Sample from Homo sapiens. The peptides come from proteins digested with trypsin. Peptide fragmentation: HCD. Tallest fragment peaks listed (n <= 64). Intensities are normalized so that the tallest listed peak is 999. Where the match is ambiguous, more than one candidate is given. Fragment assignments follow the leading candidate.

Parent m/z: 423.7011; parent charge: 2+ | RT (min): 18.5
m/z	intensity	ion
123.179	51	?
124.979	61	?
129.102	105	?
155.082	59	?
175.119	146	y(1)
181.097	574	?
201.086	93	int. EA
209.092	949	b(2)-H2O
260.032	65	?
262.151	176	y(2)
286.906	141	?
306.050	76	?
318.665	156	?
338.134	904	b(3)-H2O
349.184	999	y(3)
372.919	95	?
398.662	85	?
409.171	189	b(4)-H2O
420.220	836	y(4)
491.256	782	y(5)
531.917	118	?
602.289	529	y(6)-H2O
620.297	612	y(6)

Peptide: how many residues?
8 residues long.

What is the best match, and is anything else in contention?
EPEAASSR (99%)

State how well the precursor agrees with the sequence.
Calculated m/z: 423.7012; error: -0.3 ppm.